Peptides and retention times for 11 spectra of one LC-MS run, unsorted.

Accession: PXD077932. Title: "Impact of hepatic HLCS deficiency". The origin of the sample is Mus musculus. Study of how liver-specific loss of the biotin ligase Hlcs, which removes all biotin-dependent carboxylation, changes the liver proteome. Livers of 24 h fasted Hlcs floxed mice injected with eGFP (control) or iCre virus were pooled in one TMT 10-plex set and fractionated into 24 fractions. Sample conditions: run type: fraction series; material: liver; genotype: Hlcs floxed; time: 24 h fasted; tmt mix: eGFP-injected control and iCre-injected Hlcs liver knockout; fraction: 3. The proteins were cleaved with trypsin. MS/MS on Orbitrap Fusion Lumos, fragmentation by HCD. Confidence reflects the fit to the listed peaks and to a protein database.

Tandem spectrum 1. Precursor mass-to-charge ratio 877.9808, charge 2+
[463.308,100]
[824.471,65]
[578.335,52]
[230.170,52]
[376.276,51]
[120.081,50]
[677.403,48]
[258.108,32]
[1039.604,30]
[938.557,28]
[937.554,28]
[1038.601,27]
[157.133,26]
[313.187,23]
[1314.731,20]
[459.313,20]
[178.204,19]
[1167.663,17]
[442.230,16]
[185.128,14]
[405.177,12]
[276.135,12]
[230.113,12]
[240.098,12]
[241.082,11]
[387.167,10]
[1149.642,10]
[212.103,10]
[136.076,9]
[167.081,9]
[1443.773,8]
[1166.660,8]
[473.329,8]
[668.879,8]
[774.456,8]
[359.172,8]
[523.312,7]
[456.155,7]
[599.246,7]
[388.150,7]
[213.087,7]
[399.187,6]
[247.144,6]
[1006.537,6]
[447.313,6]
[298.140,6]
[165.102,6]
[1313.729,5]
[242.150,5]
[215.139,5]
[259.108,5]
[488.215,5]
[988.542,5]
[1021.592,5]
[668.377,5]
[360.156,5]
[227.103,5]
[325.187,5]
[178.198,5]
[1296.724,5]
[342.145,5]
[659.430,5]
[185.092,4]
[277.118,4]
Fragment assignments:
376.28	y1 +K[TMT6plex]
463.31	y2 +S
578.34	y3 +D
677.40	y4 +V
824.47	y5 +F
937.55	y6 +L
1038.60	y7 +T
1166.66	y8 +Q
1313.73	y9 +F
185.13	b2 +AI
313.19	b3 +Q
442.23	b4 +E
1149.64	y8-NH3
157.13	a2
212.10	int. QT-H2O
215.14	int. TL
230.11	int. QT
240.10	int. QE-H2O
242.15	int. IQ
247.14	int. FV
258.11	int. QE
259.11	int. EF-H2O
276.14	int. FQ
277.12	int. EF
387.17	int. QEF-H2O
405.18	int. QEF
120.08	immonium F
230.17	tag ion
938.56	y6 isotope
1039.60	y7 isotope
Putative peptide: AIQEFQTLFVDSK[TMT6plex]
How sure: high
Retention time: 65.2 min

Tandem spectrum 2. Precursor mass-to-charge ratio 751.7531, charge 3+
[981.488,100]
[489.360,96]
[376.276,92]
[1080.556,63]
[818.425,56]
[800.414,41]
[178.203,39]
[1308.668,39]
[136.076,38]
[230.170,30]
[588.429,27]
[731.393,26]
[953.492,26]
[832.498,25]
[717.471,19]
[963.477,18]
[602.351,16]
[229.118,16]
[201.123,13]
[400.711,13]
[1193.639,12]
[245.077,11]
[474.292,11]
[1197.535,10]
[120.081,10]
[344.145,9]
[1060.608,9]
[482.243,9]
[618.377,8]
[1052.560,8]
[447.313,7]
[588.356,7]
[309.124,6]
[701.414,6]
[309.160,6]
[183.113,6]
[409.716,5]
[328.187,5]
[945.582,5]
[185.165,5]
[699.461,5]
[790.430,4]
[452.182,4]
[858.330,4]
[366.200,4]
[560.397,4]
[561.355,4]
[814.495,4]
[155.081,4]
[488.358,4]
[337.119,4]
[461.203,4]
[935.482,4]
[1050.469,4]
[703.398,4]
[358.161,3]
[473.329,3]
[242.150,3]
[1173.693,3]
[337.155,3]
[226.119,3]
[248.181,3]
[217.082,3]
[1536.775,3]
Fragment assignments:
376.28	y1 +K[TMT6plex]
489.36	y2 +I
588.43	y3 +V
717.47	y4 +E
832.50	y5 +D
945.58	y6 +L
1060.61	y7 +D
1173.69	y8 +L
474.29	b2 +[TMT6plex]-PF
602.35	b3 +Q
731.39	b4 +E
818.43	b5 +S
981.49	b6 +Y
1080.56	b7 +V
1193.64	b8 +L
1308.67	b9 +D
1536.78	b11 +LD
699.46	y4-H2O
814.50	y5-H2O
800.41	b5-H2O
963.48	b6-H2O
703.40	a4
790.43	a5
953.49	a6
1052.56	a7
201.12	int. LD-CO
217.08	int. ES
229.12	int. LD
245.08	int. DE
328.19	int. VLD
344.15	int. DLD
358.16	int. LDE
120.08	immonium F
136.08	immonium Y
230.17	tag ion
Putative peptide: [TMT6plex]-PFQESYVLDLDEVIK[TMT6plex]
How sure: high
Retention time: 75.0 min

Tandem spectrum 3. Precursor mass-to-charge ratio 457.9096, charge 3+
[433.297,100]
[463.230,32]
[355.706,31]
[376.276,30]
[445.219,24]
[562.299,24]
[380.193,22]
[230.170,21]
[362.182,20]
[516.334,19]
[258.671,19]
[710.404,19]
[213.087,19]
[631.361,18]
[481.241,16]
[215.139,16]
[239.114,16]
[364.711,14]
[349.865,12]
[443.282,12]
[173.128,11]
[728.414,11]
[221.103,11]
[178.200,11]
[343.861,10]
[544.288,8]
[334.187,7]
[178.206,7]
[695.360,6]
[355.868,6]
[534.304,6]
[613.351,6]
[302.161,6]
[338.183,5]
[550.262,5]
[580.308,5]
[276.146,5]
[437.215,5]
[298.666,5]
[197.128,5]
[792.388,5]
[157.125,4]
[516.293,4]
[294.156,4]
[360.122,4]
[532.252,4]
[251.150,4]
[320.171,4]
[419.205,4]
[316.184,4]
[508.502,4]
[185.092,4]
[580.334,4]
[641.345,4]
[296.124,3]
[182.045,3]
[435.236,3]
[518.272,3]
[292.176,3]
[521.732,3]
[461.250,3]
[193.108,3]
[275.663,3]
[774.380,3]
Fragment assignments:
376.28	y1 +K[TMT6plex]
433.30	y2 +G
580.33	y3 +M[Oxidation]
695.36	y4 +D
380.19	b3 +EIH
481.24	b4 +T
580.31	b5 +V
792.39	b7 +PD
516.33	y3-CH4SO
631.36	y4-CH4SO
728.41	y5-CH4SO
362.18	b3-H2O
463.23	b4-H2O
562.30	b5-H2O
774.38	b7-H2O
215.14	a2
320.17	int. HTV-H2O
338.18	int. HTV
360.12	int. PDM[Oxidation]
435.24	int. HTVP
230.17	tag ion
Putative peptide: EIHTVPDM[Oxidation]GK[TMT6plex]
How sure: high
Retention time: 23.2 min

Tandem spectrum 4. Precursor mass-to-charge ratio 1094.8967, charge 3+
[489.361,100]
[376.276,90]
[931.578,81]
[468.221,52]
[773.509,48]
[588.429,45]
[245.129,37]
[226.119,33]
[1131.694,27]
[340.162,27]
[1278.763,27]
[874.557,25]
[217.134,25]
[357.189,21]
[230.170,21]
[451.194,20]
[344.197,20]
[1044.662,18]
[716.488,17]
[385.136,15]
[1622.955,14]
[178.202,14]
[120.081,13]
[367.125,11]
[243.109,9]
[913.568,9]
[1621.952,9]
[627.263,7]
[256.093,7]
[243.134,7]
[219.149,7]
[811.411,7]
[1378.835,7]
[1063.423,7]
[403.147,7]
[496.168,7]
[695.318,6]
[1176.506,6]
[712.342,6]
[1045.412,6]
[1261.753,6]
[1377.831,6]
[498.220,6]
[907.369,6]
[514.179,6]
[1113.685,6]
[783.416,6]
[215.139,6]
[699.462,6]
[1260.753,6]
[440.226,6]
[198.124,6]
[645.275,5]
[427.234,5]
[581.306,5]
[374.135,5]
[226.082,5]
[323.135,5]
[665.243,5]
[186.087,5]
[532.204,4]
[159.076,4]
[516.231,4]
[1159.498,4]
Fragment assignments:
376.28	y1 +K[TMT6plex]
489.36	y2 +I
588.43	y3 +V
716.49	y4 +Q
773.51	y5 +G
874.56	y6 +T
931.58	y7 +G
1044.66	y8 +L
1131.69	y9 +S
1278.76	y10 +F
1377.83	y11 +V
1621.95	y13 +PF
243.13	b2 +LE
516.23	b5 +DGT
645.28	b6 +E
907.37	b8 +FD
699.46	y4-NH3
913.57	y7-H2O
1113.69	y9-H2O
1260.75	y10-H2O
498.22	b5-H2O
627.26	b6-H2O
1063.42	b10-H2O
1176.51	b11-H2O
215.14	a2
159.08	int. GT
186.09	int. GQ
198.12	int. PQ-CO
217.13	int. PF-CO
226.12	int. PQ
243.11	int. QN
245.13	int. PF
340.16	int. PQN
344.20	int. PFV
403.15	int. EDGT
468.22	int. PQNQ
712.34	int. PQNQPF
120.08	immonium F
230.17	tag ion
1261.75	y10-H2O isotope
1378.84	y11 isotope
1622.96	y13 isotope
Putative peptide: LEDGTEFDSSLPQNQPFVFSLGTGQVIK[TMT6plex]
How sure: high
Retention time: 71.9 min

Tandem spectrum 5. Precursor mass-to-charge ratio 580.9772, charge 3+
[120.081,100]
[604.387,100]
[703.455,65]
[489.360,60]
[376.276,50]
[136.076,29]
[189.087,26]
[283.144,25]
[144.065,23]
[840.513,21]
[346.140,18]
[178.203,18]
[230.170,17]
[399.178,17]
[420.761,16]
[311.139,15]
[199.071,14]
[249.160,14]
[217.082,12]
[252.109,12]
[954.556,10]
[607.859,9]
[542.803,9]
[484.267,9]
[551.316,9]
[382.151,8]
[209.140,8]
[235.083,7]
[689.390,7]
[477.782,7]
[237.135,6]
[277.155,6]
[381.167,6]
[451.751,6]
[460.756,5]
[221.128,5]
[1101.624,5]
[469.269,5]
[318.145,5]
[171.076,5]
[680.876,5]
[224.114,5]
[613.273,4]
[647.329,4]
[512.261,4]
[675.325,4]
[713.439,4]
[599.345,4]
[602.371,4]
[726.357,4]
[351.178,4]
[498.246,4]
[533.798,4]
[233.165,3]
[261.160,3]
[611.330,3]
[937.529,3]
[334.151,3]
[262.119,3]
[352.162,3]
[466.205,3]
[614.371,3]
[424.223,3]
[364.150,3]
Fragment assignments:
376.28	y1 +K[TMT6plex]
489.36	y2 +I
604.39	y3 +D
703.46	y4 +V
840.51	y5 +H
420.76	y5++
954.56	y6 +N
477.78	y6++
1101.62	y7 +F
551.32	y7++
607.86	y8++ +I
689.39	y9++ +Y
217.08	b2 +DT
364.15	b3 +F
937.53	y6-NH3
469.27	y6-NH3++
542.80	y7-NH3++
599.35	y8-NH3++
680.88	y9-NH3++
199.07	b2-H2O
346.14	b3-H2O
189.09	a2
209.14	int. HV-CO
224.11	int. NH-CO
233.17	int. IF-CO
237.14	int. HV
249.16	int. YI-CO
252.11	int. NH
261.16	int. IF
262.12	int. FN
277.16	int. YI
283.14	int. FY-CO
311.14	int. FY
351.18	int. NHV
352.16	int. HVD
399.18	int. FNH
424.22	int. FYI
466.21	int. NHVD
498.25	int. FNHV
512.26	int. IFNH
120.08	immonium F
136.08	immonium Y
230.17	tag ion
Putative peptide: DTFYIFNHVDIK[TMT6plex]
How sure: high
Retention time: 64.9 min

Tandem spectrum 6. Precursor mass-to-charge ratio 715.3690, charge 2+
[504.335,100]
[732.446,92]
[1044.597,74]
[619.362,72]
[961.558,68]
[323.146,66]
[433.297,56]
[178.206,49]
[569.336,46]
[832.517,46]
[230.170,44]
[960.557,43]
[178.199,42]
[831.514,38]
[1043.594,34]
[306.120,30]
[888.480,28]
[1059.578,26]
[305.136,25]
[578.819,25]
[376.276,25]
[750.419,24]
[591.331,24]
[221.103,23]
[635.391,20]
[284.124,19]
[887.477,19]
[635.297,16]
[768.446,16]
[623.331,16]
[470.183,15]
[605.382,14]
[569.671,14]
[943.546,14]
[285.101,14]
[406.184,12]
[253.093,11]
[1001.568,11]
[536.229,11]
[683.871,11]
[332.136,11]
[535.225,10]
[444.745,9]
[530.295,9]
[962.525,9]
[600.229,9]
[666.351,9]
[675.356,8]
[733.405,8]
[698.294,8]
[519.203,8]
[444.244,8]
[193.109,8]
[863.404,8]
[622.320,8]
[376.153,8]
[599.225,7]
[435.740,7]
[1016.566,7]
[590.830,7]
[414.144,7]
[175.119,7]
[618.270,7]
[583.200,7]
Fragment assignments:
376.28	y1 +K[TMT6plex]
433.30	y2 +G
504.34	y3 +A
619.36	y4 +D
732.45	y5 +L
831.51	y6 +V
960.56	y7 +E
323.15	b3 +ANH
470.18	b4 +M[Oxidation]
599.23	b5 +E
698.29	b6 +V
1043.59	y8-CH4SO
305.14	b3-H2O
306.12	b3-NH3
406.18	b4-CH4SO
535.23	b5-CH4SO
376.15	int. M[Oxidation]EV
414.14	int. HM[Oxidation]E
230.17	tag ion
Putative peptide: ANHM[Oxidation]EVLDAGK[TMT6plex]
How sure: high
Retention time: 25.0 min

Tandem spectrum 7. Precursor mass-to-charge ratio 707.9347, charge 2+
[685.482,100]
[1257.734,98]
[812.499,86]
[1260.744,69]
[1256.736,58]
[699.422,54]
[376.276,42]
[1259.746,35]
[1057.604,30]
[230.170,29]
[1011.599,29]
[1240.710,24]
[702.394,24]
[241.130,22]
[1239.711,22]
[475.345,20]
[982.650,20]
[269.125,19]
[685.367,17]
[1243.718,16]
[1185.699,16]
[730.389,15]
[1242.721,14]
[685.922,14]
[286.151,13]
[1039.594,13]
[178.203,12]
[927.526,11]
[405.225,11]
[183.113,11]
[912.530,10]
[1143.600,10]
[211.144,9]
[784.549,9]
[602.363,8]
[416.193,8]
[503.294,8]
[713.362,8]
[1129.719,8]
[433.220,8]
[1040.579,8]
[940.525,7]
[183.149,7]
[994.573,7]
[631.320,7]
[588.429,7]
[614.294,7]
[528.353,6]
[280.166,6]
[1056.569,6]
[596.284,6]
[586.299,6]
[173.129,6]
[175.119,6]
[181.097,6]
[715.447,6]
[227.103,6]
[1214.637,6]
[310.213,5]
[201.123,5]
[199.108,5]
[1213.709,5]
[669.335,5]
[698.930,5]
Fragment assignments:
376.28	y1 +K[TMT6plex]
475.35	y2 +V
588.43	y3 +L
685.48	y4 +P
784.55	y5 +V
982.65	y7 +PT
1129.72	y8 +F
286.15	b2 +RE
433.22	b3 +F
631.32	b5 +PT
730.39	b6 +V
940.53	b8 +PL
1039.59	b9 +V
269.13	b2-NH3
416.19	b3-NH3
614.29	b5-NH3
713.36	b6-NH3
405.23	a3
702.39	a6
912.53	a8
1011.60	a9
698.93	prec-H2O++
699.42	prec-NH3++
310.21	int. VPL
230.17	tag ion
Putative peptide: REFPTVPLVK[TMT6plex]
How sure: high
Retention time: 53.2 min

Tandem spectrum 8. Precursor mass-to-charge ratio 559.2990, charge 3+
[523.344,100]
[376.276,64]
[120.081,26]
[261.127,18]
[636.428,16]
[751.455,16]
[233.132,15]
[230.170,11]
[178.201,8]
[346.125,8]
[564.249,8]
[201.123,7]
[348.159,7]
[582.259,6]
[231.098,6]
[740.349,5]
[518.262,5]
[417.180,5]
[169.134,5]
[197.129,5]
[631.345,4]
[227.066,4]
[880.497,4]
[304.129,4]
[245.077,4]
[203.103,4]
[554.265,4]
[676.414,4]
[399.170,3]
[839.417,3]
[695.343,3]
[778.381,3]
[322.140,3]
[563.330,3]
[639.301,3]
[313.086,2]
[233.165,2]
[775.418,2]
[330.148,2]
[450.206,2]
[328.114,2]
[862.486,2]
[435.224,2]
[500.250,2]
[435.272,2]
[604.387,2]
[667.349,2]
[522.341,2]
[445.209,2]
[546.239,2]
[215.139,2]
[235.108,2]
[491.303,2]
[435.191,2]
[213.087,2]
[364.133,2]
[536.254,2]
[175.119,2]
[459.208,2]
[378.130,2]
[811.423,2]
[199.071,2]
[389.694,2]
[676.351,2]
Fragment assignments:
376.28	y1 +K[TMT6plex]
523.34	y2 +F
636.43	y3 +L
751.46	y4 +D
880.50	y5 +E
261.13	b2 +M[Oxidation]L
348.16	b3 +S
435.19	b4 +S
582.26	b5 +F
695.34	b6 +L
862.49	y5-H2O
197.13	b2-CH4SO
330.15	b3-H2O
417.18	b4-H2O
518.26	b5-CH4SO
564.25	b5-H2O
631.35	b6-CH4SO
778.38	b7-H2O
233.13	a2
554.27	a5
667.35	a6
201.12	int. LS
203.10	int. TE-CO
213.09	int. TE-H2O
215.14	int. LT
227.07	int. ED-H2O
231.10	int. TE
235.11	int. SF
245.08	int. ED
304.13	int. SSF-H2O
322.14	int. SSF
328.11	int. TED-H2O
346.13	int. TED
435.22	int. LSSF
459.21	int. LTED
120.08	immonium F
230.17	tag ion
Putative peptide: M[Oxidation]LSSFLTEDLFK[TMT6plex]
How sure: high
Retention time: 70.8 min

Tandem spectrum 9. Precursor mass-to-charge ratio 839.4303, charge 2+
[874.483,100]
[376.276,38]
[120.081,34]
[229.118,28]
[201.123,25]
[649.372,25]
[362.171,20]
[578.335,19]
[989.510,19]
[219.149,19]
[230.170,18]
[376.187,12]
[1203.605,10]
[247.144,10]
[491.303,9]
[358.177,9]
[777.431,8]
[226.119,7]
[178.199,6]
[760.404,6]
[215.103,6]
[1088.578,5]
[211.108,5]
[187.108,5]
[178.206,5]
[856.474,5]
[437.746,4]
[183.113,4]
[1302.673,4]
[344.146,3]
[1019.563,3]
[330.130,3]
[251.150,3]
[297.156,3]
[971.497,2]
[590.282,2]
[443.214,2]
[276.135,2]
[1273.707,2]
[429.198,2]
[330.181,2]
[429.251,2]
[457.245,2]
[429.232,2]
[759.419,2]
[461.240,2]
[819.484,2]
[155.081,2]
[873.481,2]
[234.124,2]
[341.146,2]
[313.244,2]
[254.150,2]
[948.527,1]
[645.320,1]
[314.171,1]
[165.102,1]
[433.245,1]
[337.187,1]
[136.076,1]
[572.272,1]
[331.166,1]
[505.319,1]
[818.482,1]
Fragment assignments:
376.28	y1 +K[TMT6plex]
491.30	y2 +D
578.34	y3 +S
649.37	y4 +A
777.43	y5 +Q
874.48	y6 +P
437.75	y6++
989.51	y7 +D
1088.58	y8 +V
1203.61	y9 +D
1302.67	y10 +V
229.12	b2 +EV
376.19	b3 +F
590.28	b5 +VD
759.42	y5-H2O
760.40	y5-NH3
856.47	y6-H2O
429.23	y6-NH3++
971.50	y7-H2O
211.11	b2-H2O
358.18	b3-H2O
457.25	b4-H2O
572.27	b5-H2O
201.12	a2
187.11	int. VD-CO
215.10	int. VD
219.15	int. VF-CO
226.12	int. PQ
247.14	int. VF
297.16	int. PQA
314.17	int. VDV
330.13	int. DVD
341.15	int. DPQ
362.17	int. FVD
429.20	int. VDVD
461.24	int. VFVD
120.08	immonium F
230.17	tag ion
Putative peptide: EVFVDVDPQASDK[TMT6plex]
How sure: high
Retention time: 53.0 min

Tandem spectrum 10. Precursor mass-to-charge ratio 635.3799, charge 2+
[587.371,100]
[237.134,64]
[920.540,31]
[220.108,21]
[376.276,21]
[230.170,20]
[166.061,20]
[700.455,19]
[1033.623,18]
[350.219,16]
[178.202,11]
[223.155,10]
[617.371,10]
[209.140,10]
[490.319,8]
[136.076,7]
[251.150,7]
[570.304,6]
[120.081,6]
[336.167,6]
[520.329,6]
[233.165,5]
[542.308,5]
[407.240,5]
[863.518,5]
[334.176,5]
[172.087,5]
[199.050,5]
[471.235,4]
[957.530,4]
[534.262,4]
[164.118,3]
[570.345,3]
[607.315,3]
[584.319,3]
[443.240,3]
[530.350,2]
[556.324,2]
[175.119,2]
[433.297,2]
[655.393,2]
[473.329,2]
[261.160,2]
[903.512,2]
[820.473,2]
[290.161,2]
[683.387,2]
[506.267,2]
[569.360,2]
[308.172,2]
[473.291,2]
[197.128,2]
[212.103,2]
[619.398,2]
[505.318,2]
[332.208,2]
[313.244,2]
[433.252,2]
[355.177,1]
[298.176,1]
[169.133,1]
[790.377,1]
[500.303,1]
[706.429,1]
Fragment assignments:
376.28	y1 +K[TMT6plex]
490.32	y2 +N
587.37	y3 +P
700.46	y4 +L
863.52	y5 +Y
920.54	y6 +G
1033.62	y7 +I
237.13	b2 +VH
350.22	b3 +I
407.24	b4 +G
570.30	b5 +Y
683.39	b6 +L
473.29	y2-NH3
569.36	y3-H2O
570.35	y3-NH3
903.51	y6-NH3
332.21	b3-H2O
209.14	a2
542.31	a5
655.39	a6
212.10	int. PN
223.16	int. HI-CO
251.15	int. HI
308.17	int. HIG
334.18	int. IGY
471.24	int. HIGY
136.08	immonium Y
230.17	tag ion
Putative peptide: VHIGYLPNK[TMT6plex]
How sure: high
Retention time: 41.9 min

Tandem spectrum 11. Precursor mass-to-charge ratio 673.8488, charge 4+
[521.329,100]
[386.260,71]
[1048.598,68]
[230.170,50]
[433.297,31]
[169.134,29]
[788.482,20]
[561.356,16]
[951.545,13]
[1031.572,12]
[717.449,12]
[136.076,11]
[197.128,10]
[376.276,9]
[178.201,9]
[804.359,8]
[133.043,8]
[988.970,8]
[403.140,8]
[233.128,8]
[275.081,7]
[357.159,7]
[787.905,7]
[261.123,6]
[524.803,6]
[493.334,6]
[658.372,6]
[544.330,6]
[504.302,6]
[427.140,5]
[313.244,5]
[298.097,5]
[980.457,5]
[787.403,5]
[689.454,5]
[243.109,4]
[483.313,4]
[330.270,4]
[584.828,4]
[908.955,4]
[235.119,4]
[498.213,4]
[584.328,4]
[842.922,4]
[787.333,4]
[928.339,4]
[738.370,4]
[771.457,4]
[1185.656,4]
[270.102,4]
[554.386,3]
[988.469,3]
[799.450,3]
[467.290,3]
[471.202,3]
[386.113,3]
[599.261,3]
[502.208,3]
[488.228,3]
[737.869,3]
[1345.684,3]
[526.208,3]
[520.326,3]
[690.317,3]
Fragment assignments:
376.28	y1 +K[TMT6plex]
433.30	y2 +G
561.36	y3 +Q
788.48	y5 +LN
951.55	y6 +Y
1048.60	y7 +P
524.80	y7++
1185.66	y8 +H
1345.68	y9 +C[Carbamidomethyl]
737.87	y10++ +E
787.40	y11++ +V
988.47	y14++ +C[Carbamidomethyl]NQ
521.33	b2 +YK[TMT6plex]
717.45	b4 +PV
544.33	y3-NH3
658.37	y4-NH3
771.46	y5-NH3
1031.57	y7-NH3
842.92	y12-NH3++
504.30	b2-NH3
493.33	a2
689.45	a4
169.13	int. PV-CO
197.13	int. PV
233.13	int. PY-CO
235.12	int. HP
243.11	int. NQ
261.12	int. PY
270.10	int. C[Carbamidomethyl]H-CO
275.08	int. C[Carbamidomethyl]N
298.10	int. C[Carbamidomethyl]H
357.16	int. PVC[Carbamidomethyl]
403.14	int. C[Carbamidomethyl]NQ
427.14	int. EC[Carbamidomethyl]H
471.20	int. PVC[Carbamidomethyl]N
502.21	int. VC[Carbamidomethyl]NQ
526.21	int. VEC[Carbamidomethyl]H
554.39	int. K[TMT6plex]PV
599.26	int. PVC[Carbamidomethyl]NQ
133.04	immonium C(cam)
136.08	immonium Y
230.17	tag ion
738.37	y10++ isotope
787.91	y11++ isotope
Putative peptide: YK[TMT6plex]PVC[Carbamidomethyl]NQVEC[Carbamidomethyl]HPYLNQGK[TMT6plex]
How sure: high
Retention time: 38.0 min